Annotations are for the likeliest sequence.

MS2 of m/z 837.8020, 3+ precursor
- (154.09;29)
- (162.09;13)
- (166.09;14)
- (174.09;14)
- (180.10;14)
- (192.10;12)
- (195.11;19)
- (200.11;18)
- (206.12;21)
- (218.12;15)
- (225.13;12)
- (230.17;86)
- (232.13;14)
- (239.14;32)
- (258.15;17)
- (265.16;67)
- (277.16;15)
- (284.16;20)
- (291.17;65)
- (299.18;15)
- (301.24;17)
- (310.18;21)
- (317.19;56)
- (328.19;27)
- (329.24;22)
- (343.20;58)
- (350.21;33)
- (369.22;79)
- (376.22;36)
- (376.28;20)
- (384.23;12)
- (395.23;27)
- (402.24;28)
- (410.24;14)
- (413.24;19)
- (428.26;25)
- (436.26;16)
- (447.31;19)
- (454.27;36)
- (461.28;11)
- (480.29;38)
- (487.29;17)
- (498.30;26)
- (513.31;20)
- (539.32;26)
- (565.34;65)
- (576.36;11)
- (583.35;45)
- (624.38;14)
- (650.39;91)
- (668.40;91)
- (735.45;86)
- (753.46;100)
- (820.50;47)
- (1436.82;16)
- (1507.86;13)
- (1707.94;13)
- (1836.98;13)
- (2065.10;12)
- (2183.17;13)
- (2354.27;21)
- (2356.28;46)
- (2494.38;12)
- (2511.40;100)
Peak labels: 376.28 is y_1+; 447.31 is y_2+; 576.36 is y_3+; 2183.17 is y_15+; 329.24 is b_1+; 1436.82 is b_8+; 1507.86 is b_9+; 1707.94 is b_11+; 1836.98 is b_12+; 2065.10 is b_14+; 301.24 is a_1+; 2511.40 is prec+; 230.17 is tag ion
Call: (tmt)-VTTEQYQK(tmt)AAEEVEAK(tmt)
Confidence in the match: 90%
Other possibilities: n/a
Modified residues: a TMT 6/10/11-plex tag on the N-terminus, a TMT 6/10/11-plex tag on K8 and a TMT 6/10/11-plex tag on K16; Elemental formula: C102[13C]12H186N23[15N]3O36; Calculated mass: 2510.3837 Da; Precursor mass error: +0.2 ppm; Explained intensity: 18%; Bond coverage: 8 of 15; Protein match: MICOS complex subunit MIC19 (CHCHD3, Q9NX63); Location: 158-173; Species: Homo sapiens; Residues the ladder does not order: T2-K8, A10-E11

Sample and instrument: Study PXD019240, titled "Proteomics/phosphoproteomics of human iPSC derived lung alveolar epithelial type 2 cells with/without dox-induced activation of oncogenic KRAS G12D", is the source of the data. The sample was sourced from Homo sapiens. Protease: trypsin. Data were collected on Q Exactive HF-X. The peak lists were processed by MaxQuant, which moves fragments of known charge to their 1+ m/z.